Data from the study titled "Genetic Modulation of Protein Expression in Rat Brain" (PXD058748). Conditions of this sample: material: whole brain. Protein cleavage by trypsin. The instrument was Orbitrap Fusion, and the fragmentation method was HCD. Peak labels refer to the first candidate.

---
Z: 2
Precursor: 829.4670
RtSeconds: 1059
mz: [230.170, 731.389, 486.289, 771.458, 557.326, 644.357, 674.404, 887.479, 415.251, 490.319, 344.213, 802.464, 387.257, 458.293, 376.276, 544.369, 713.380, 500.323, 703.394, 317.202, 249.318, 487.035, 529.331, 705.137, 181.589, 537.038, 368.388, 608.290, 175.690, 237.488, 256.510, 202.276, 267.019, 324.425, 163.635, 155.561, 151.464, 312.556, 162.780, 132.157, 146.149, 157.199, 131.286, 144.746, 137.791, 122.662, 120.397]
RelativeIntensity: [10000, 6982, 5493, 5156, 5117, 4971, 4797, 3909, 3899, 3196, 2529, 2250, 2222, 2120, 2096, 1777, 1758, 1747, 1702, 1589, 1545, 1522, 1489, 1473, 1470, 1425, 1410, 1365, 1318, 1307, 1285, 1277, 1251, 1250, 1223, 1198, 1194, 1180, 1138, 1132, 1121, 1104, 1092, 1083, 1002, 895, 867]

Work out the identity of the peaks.
* 230.170 = intact tag
* 344.213 = b2
* 376.276 = y1
* 387.257 = a3
* 415.251 = b3
* 458.293 = a4
* 486.289 = b4
* 490.319 = y3
* 529.331 = a5
* 557.326 = b5
* 644.357 = b6
* 674.404 = y5
* 703.394 = a7
* 713.380 = b7-H2O
* 731.389 = b7
* 771.458 = y6
* 887.479 = b9

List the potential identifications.
[TMT6plex]-GGAAASSVGPPSGGK[TMT6plex] (prob. 99%)

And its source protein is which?
Atrophin-1 (Atn1, P54258), residues 238 to 252.